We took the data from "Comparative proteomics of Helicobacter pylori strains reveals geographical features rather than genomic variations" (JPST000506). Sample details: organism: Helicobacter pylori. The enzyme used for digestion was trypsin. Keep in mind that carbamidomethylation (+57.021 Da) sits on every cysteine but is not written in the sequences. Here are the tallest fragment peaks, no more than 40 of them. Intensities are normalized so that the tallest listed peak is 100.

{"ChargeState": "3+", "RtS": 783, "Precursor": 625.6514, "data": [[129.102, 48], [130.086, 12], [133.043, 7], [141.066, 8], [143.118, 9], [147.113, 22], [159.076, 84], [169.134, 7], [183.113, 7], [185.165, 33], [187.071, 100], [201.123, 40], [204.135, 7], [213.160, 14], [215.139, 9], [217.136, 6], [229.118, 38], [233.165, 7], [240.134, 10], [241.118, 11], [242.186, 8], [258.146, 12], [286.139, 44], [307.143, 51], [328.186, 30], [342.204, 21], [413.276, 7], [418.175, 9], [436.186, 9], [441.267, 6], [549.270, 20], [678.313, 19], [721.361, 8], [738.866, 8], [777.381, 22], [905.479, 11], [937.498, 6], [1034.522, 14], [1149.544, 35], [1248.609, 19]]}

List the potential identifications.
DAVLDIVDEKVELECK
P(correct): 0.99

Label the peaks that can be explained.
129.102 y1-H2O, 130.086 y1-NH3, 133.043 C(cam) immonium, 147.113 y1, 159.076 a2, 185.165 internal-VL-CO, 187.071 b2, 201.123 internal-LD-CO, 213.160 internal-VL, 229.118 internal-LD, 258.146 a3, 286.139 b3, 307.143 y2, 328.186 internal-VLD, 342.204 internal-LDI, 418.175 y3-H2O, 436.186 y3, 549.270 y4, 678.313 y5, 738.866 y12^2, 777.381 y6, 905.479 y7, 1034.522 y8, 1149.544 y9, 1248.609 y10

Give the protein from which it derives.
Hydrogenase maturation factor HypA (hypA, A0A1A9HF10, Helicobacter pylori), residues 60 to 75.

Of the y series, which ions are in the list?
y1, y2, y3, y4, y5, y6, y7, y8, y9, y10 and y12.

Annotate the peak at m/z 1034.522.
Peak at m/z 1034.522, assigned y8: the last 8 residues (EKVELECK), charge 1+.

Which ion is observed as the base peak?
The signal at m/z 187.071 is annotated b2: the first 2 residues (DA), charge 1+.